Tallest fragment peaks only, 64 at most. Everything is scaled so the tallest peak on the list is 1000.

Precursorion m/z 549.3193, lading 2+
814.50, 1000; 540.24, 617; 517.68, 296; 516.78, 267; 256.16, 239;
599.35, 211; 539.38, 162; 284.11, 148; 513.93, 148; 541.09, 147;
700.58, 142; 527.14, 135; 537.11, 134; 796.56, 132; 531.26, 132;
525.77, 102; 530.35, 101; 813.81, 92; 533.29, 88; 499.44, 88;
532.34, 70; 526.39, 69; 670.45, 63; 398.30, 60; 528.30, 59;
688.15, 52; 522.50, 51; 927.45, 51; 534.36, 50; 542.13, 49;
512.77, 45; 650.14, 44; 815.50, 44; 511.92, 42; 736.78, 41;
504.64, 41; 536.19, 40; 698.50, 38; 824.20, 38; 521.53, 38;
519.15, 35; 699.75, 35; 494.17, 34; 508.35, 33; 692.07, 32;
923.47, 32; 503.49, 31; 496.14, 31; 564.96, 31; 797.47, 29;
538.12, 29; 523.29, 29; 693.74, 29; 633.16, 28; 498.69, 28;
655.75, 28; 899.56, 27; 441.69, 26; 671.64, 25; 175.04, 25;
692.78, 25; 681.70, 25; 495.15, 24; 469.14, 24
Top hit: [+57.0215]-IINTPEVVR
Reliability: moderate, 80%
Next best: none
Observed mass: 1096.624 Da
Fragment assignments:
  175.04 y1
  599.35 y5
  700.58 y6
  814.50 y7
  927.45 y8
  284.11 b2
  398.30 b3
  499.44 b4
  923.47 b8
  256.16 a2 or y2-H2O
  796.56 y7-H2O or a7
  540.24 p-H2O 2+
  815.50 y7 iso1

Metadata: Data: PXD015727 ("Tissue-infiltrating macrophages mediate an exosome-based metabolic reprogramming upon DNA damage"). Sample origin: Mus musculus. Digestion enzyme: trypsin. The mass spectrometer used for acquisition was LTQ Orbitrap. Expect fragment mass errors of up to 0.5 m/z.